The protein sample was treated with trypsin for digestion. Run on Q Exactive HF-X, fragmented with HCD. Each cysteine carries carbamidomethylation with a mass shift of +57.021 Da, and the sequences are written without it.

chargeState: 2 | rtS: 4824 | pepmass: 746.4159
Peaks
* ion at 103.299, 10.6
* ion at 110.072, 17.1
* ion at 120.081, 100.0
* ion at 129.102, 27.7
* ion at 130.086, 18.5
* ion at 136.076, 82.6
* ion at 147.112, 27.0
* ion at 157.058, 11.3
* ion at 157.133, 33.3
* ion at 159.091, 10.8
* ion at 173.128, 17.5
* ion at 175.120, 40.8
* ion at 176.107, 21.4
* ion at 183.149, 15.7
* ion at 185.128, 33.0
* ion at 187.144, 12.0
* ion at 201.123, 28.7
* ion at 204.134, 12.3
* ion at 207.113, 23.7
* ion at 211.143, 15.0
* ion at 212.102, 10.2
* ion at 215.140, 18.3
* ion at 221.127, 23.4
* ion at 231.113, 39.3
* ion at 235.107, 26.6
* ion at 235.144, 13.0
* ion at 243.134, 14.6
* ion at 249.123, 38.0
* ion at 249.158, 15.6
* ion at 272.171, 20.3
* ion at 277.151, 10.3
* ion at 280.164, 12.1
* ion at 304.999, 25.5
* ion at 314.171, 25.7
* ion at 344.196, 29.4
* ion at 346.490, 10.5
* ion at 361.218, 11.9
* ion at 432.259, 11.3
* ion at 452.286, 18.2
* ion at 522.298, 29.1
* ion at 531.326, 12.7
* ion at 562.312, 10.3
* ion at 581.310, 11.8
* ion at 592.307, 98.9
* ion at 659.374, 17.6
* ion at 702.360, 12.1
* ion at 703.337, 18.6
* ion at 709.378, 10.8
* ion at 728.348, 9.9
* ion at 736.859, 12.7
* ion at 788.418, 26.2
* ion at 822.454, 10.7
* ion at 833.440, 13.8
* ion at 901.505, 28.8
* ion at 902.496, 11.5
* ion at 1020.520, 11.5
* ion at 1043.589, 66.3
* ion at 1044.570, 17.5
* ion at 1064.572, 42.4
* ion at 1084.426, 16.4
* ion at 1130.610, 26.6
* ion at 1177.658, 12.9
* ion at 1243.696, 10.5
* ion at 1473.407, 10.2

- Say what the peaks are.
  120.081 imm F; 129.102 y1-H2O; 130.086 y1-NH3; 136.076 imm Y; 147.112 y1; 173.128 int. LS-CO; 183.149 int. PL-CO; 187.144 int. TL-CO; 201.123 int. LS; 204.134 y2; 211.143 int. PL; 215.140 int. TL; 221.127 a2; 231.113 b2-H2O; 249.123 b2; 344.196 b3-H2O; 452.286 int. PLLQ; 522.298 y9^2; 592.307 y5; 659.374 b6; 703.337 y6-NH3; 1043.589 y9; 1130.610 y10; 1243.696 y11

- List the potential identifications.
  FTLSPLLQPYQGK
Assignment confidence: 99%
Also possible: none

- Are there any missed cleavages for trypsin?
  No missed sites.

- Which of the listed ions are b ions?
  b2 and b6.